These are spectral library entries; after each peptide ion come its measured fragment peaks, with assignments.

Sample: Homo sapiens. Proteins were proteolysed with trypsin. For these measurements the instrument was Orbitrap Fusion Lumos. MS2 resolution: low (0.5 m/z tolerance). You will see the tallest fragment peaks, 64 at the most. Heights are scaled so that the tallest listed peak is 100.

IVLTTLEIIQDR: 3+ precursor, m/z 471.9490
102.06; 14%
120.02; 10%
123.09; 8%
129.06; 7%
129.98; 13%
133.04; 13%
146.98; 20%
175.13; 27% <y1>
185.17; 43% <a2>
187.11; 13%
197.11; 10%
199.15; 26%
201.10; 11%
213.17; 33% <b2>
215.05; 18%
227.16; 14%
239.00; 8%
243.17; 12%
255.28; 9%
266.13; 10% <y4++>
267.20; 8%
280.19; 8%
290.15; 17% <y2>
298.08; 19%
314.18; 8%
316.14; 8%
326.12; 14% <b3>
343.49; 9%
379.21; 8%
384.95; 12%
397.21; 13%
400.09; 8% <y3-H2O>
401.15; 26% <y3-NH3>
409.15; 11% <b4-H2O>
411.16; 13%
418.13; 92% <y3>
419.18; 23% <y3 M+1>
426.27; 8%
427.10; 12% <b4>
429.18; 9%
437.26; 12%
445.32; 15%
454.23; 15%
457.23; 12%
465.28; 9%
485.26; 9%
492.34; 18%
510.23; 31% <b5-H2O>
511.24; 12% <b5-H2O M+1>
528.24; 7% <b5>
531.20; 100% <y4>
532.30; 36% <y4 M+1>
641.35; 10% <b6>
644.32; 73% <y5>
645.32; 23% <y5 M+1>
653.42; 8%
657.25; 11%
671.38; 7%
752.41; 11% <b7-H2O>
755.34; 14%
770.43; 10% <b7>
773.30; 34% <y6>
774.30; 19% <y6 M+1>
987.38; 8% <y8>
Reliability: 99%